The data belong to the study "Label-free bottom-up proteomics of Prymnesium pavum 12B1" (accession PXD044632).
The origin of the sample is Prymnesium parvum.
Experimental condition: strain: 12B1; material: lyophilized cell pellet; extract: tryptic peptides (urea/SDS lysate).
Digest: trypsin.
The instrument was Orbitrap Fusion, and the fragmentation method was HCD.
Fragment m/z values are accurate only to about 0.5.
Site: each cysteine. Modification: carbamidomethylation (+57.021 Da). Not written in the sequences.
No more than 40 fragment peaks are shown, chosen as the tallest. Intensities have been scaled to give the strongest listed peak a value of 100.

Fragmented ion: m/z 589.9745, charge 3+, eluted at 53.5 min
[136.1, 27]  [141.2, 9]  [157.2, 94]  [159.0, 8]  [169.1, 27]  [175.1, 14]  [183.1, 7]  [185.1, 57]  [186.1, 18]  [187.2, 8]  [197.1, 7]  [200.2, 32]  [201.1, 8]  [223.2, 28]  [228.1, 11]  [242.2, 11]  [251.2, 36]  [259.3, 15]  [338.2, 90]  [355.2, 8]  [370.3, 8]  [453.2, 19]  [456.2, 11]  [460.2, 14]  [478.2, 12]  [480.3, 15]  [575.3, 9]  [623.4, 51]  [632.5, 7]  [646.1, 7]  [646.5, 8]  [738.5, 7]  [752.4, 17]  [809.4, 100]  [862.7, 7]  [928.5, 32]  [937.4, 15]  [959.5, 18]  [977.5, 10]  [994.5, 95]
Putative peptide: NILHPAYPGSVYHATK
Confidence: 0.90
Formula: C82H122N22O22 | Mass error: -4.9 ppm | Cleavages seen: 5 of 15 | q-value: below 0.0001 | From protein: NAD-dependent epimerase/dehydratase domain-containing protein (AB1Y20_016626, A0AB34ID10) | Residues: 224-239 | Species: Prymnesium parvum | Residues the ladder does not order: N1-I2, L3-H4, A6-Y7, P8-Y12, H13-K16
Assigned peaks: {"456.2": "y4", "959.5": "y9", "480.3": "y9++", "228.1": "b2", "478.2": "b4", "575.3": "b5", "809.4": "b7", "460.2": "b4-H2O", "200.2": "a2", "136.1": "Imm-Y"}